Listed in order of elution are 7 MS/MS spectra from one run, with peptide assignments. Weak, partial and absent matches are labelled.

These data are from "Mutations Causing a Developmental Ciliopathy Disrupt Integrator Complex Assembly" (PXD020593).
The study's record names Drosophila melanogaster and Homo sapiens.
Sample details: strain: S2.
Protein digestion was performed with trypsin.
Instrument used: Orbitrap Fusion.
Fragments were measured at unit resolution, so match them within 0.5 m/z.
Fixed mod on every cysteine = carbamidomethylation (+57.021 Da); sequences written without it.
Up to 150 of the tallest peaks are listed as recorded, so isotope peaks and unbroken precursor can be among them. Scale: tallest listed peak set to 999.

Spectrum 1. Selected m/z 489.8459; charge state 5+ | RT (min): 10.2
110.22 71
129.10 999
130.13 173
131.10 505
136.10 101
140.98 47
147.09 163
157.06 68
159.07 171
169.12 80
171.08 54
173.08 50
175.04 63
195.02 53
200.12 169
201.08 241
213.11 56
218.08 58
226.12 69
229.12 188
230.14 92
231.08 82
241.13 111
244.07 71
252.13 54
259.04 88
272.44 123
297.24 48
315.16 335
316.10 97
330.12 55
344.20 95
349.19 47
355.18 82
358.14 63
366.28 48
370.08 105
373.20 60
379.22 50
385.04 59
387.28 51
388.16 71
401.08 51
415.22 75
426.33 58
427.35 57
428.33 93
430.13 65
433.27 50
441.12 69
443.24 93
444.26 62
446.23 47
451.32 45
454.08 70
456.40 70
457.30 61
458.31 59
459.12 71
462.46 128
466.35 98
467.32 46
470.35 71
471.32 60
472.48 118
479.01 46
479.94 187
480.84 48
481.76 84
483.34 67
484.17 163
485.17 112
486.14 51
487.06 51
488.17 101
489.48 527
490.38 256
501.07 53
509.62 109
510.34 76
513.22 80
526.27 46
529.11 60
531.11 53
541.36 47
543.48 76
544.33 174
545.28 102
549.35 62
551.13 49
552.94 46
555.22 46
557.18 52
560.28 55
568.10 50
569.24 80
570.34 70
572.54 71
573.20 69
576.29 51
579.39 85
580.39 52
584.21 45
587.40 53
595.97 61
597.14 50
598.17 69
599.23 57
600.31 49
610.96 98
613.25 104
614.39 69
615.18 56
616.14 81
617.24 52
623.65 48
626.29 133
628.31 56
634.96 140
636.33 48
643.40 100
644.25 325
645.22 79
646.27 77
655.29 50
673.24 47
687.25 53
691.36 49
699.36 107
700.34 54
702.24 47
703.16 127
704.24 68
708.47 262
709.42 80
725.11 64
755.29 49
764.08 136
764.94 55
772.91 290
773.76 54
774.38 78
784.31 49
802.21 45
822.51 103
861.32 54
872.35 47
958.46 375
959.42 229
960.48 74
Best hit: none found
Observed mass: 2444.193 Da

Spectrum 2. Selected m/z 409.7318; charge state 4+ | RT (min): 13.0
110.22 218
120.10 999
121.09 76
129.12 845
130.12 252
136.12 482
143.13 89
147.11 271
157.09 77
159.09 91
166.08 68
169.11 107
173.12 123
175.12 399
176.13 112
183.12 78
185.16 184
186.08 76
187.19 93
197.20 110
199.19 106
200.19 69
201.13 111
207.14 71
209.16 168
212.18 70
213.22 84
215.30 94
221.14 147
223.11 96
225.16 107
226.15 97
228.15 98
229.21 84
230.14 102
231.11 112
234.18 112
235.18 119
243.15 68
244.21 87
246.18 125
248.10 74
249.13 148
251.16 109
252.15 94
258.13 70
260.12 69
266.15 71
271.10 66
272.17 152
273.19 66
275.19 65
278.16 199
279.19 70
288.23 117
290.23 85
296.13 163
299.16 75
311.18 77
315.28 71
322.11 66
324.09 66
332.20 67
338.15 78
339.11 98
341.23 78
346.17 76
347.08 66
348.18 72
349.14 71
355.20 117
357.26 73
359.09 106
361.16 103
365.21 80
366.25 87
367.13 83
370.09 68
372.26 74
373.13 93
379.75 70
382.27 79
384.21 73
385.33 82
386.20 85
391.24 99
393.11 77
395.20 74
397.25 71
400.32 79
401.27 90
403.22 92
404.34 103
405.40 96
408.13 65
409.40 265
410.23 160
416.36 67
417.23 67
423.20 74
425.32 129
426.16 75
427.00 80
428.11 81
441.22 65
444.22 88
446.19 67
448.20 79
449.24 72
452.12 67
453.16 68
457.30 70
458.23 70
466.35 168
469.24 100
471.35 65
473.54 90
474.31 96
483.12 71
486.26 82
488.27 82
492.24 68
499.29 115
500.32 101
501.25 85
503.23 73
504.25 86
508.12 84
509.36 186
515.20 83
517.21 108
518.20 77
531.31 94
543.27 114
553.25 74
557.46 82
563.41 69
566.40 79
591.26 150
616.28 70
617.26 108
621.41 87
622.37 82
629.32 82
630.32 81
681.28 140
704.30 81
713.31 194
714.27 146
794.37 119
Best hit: KFTQLSHLQQHIR
Estimated confidence: very likely
Matched intensity: 13%
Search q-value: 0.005
Observed mass: 1634.898 Da
Ion assignments:
- Imm-F, 120.10
- y1, 175.12
- y2, 288.23
- y3, 425.32
- y7²⁺, 466.35
- y4, 553.25
- y5, 681.28
- y6, 794.37

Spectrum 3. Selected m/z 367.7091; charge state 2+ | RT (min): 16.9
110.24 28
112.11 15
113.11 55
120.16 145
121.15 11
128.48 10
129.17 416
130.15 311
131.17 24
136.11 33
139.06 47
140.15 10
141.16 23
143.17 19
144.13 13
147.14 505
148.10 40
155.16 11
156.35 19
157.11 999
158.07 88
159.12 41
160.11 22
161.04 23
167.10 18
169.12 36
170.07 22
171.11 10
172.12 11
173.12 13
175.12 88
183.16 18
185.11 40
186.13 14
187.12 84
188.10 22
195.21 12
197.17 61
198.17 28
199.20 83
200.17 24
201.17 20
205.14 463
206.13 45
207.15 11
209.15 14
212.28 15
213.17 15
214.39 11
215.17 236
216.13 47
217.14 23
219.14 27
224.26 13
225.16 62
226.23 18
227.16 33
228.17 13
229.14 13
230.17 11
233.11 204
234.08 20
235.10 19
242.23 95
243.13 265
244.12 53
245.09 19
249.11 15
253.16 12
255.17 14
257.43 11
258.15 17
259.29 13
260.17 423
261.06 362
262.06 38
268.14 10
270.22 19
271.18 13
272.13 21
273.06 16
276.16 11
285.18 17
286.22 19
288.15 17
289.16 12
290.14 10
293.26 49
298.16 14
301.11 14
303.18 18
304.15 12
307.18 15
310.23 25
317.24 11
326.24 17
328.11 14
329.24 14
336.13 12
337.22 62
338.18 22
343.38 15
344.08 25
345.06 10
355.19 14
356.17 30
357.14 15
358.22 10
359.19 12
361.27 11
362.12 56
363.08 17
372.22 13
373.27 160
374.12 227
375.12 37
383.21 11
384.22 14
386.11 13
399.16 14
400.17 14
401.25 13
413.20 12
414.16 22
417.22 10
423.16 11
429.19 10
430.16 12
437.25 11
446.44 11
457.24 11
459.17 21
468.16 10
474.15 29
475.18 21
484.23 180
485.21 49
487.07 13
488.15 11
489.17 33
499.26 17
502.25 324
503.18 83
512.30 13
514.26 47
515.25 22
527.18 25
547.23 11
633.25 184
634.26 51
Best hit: unassigned
Observed mass: 733.404 Da

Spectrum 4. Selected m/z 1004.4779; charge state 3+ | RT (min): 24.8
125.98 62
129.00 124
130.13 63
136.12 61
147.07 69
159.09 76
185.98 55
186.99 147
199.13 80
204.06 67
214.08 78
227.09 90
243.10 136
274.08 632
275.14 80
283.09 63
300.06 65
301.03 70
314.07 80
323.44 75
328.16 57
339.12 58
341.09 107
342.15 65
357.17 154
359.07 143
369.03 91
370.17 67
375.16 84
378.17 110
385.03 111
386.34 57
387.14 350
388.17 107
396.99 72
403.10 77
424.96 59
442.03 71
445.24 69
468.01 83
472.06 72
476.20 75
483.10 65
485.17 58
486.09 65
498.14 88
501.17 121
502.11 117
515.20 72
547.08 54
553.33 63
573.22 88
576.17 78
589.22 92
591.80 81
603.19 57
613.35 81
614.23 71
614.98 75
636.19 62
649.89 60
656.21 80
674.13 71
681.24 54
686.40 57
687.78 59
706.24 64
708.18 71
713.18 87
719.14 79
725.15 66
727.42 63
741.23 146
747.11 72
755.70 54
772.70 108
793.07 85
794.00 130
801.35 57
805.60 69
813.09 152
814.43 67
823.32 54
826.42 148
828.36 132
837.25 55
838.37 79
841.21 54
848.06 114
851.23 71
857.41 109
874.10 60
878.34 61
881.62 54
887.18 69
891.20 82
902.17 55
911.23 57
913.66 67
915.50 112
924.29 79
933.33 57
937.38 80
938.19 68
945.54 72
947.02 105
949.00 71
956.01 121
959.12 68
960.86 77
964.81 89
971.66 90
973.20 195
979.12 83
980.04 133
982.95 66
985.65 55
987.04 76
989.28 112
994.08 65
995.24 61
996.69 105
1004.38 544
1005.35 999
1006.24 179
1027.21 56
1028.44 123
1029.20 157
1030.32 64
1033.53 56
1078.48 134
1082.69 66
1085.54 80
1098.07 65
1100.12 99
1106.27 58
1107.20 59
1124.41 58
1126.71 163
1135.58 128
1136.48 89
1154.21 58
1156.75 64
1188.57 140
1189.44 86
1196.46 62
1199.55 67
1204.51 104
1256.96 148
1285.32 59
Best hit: unassigned
Observed mass: 3010.412 Da

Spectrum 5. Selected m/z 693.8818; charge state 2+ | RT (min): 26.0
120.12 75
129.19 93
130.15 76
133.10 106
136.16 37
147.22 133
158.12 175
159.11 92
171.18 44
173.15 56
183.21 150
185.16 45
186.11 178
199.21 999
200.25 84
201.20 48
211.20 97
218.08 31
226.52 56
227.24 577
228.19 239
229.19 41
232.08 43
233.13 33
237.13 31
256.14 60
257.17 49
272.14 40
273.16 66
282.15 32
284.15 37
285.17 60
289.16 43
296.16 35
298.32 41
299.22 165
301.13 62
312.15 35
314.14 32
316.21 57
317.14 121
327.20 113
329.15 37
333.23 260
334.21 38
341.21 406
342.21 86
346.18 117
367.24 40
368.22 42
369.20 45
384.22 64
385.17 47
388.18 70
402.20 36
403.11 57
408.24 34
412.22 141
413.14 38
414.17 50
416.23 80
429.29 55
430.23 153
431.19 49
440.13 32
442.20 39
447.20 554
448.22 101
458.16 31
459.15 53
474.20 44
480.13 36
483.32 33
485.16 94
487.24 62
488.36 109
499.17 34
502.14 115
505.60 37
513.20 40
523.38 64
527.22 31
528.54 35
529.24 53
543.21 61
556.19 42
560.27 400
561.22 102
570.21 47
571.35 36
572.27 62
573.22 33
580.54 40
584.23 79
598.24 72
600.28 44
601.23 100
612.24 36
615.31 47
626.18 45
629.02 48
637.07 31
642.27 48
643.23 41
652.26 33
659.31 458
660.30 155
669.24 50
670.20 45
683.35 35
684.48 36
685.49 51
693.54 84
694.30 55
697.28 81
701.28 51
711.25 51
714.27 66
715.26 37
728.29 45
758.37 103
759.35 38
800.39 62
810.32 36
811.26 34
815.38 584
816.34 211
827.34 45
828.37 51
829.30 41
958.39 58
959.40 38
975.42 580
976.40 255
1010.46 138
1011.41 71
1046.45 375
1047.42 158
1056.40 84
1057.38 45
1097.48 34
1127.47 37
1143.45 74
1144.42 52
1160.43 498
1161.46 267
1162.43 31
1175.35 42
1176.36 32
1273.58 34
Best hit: ILNACGVVINWK
Estimated confidence: near certain
Matched intensity: 55%
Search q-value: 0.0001
Protein: BcDNA.LD23634 (BcDNA.LD23634, Q9V3Y5)
Location: 80-91
Observed mass: 1385.749 Da
Ion assignments:
- y1-H2O, 129.19
- y1, 147.22
- a2, 199.21
- b2, 227.24
- y2, 333.23
- b3, 341.21
- a4, 384.22
- b4, 412.22
- b4 M+1, 413.14
- y3-NH3, 430.23
- y3-NH3 M+1, 431.19
- y3, 447.20
- y3 M+1, 448.22
- y8²⁺, 488.36
- y4, 560.27
- y4 M+1, 561.22
- b5, 572.27
- a6, 601.23
- b6-NH3, 612.24
- y5, 659.31
- y5 M+1, 660.30
- b7, 728.29
- y6, 758.37
- y6 M+1, 759.35
- y7, 815.38
- y7 M+1, 816.34
- b8, 827.34
- y8, 975.42
- y8 M+1, 976.40
- y9, 1046.45
- y9 M+1, 1047.42
- y10, 1160.43
- y10 M+1, 1161.46
- y11, 1273.58

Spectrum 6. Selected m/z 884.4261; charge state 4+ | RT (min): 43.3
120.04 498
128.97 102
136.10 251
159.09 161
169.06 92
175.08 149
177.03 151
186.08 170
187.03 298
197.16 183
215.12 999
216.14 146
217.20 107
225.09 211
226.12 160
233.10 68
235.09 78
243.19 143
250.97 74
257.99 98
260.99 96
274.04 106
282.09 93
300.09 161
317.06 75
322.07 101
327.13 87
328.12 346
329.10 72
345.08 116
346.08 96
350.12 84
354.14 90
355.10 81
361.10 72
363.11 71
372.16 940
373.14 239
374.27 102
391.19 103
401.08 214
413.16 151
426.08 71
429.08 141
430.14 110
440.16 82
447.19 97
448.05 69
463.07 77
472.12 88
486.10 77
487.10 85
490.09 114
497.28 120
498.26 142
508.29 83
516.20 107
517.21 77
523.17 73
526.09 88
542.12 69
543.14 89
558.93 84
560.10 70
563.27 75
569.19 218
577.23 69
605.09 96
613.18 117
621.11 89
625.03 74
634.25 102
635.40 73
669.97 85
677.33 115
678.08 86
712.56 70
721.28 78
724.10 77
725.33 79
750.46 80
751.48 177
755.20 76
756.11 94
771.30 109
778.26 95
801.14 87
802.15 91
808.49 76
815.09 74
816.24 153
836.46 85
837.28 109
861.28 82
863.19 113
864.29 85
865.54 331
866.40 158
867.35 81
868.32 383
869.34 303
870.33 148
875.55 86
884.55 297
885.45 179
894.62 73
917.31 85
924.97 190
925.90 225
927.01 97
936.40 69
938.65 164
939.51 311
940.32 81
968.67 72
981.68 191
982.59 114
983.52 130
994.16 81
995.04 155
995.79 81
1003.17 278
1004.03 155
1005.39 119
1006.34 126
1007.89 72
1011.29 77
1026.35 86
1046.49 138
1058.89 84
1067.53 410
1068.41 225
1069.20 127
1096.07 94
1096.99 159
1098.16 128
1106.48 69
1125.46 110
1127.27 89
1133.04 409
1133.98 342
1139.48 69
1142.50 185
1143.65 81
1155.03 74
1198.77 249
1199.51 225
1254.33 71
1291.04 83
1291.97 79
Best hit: EIGFSAYSVGQMMEQFVEFIVHHPGLNDPQK
Estimated confidence: near certain
Matched intensity: 31%
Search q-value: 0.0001
Protein: Replication factor C subunit 2 (Rfc37, Q9VX15)
Location: 287-317
Observed mass: 3533.675 Da
Ion assignments:
- Imm-F, 120.04
- Imm-Y, 136.10
- a2, 215.12
- b2-H2O, 225.09
- b2, 243.19
- b3, 300.09
- y3, 372.16
- y3 M+1, 373.14
- b4, 447.19
- y4, 487.10
- b5-H2O, 516.20
- y7, 771.30
- y15²⁺, 865.54
- y8, 868.32
- b9-H2O, 936.40
- y17²⁺, 1003.17
- y9, 1005.39
- y18²⁺, 1067.53
- y19²⁺, 1133.04
- b11, 1139.48
- y10, 1142.50
- y10 M+1, 1143.65
- y20²⁺, 1198.77
- y22²⁺, 1291.04

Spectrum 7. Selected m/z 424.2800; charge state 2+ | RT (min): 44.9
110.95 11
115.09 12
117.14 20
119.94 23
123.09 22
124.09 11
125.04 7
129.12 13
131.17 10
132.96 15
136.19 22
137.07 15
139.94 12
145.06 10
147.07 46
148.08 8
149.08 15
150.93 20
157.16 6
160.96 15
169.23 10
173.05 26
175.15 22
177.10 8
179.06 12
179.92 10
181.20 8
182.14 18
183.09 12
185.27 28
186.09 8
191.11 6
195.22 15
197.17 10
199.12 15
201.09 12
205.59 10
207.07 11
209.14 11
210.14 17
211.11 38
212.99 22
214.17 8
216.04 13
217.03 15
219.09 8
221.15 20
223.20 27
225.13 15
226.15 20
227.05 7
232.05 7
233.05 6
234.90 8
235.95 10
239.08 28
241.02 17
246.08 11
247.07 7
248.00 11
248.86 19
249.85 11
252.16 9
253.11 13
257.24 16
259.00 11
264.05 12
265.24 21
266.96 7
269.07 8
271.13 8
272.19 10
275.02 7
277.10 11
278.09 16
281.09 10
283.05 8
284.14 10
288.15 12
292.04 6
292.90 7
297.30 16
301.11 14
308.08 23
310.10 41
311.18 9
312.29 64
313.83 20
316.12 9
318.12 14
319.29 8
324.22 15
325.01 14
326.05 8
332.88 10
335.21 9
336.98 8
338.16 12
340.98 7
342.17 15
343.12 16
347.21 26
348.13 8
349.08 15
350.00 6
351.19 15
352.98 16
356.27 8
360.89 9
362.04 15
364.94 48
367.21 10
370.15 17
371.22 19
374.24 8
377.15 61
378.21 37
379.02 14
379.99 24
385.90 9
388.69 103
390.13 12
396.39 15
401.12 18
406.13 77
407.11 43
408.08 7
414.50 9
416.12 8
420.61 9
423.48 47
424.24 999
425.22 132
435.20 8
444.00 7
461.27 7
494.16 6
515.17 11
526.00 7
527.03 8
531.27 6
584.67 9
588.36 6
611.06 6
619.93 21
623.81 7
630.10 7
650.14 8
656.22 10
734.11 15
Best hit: none found
Observed mass: 846.545 Da